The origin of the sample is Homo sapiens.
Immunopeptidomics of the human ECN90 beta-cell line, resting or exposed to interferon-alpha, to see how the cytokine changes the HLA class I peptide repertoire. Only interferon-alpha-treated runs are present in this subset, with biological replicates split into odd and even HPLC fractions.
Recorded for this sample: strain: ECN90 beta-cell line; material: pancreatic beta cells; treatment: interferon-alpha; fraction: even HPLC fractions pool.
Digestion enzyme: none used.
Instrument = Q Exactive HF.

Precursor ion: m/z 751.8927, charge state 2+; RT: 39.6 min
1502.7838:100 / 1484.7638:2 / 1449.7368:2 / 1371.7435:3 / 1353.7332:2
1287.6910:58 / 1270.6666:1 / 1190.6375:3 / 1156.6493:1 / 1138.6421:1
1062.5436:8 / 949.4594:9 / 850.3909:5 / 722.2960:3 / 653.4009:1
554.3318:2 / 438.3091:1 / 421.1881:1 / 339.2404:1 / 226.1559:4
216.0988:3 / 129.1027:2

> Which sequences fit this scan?
SQPKIVKWDRDM
Confidence in the match: 0.99

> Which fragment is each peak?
{"b2": 216.0988, "int PK": 226.1559, "int PKI": 339.2404, "y3": 421.1881, "int PKIV": 438.3091, "b5": 554.3318, "b6": 653.4009, "y5": 722.2960, "y6": 850.3909, "y7": 949.4594, "y8": 1062.5436, "y9": 1190.6375, "y10-NH3": 1270.6666, "y10": 1287.6910, "b11": 1353.7332, "prec": 1502.7838}

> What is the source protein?
Beta-2-microglobulin (B2M, P61769), residues 108 to 119.

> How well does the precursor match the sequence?
The calculated m/z is 751.8928, so the error is -0.2 ppm.

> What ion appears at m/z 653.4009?
The peak at m/z 653.4009 comes from b6, that is, the first 6 residues (SQPKIV), charge 1+.

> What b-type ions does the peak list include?
b2, b5, b6 and b11.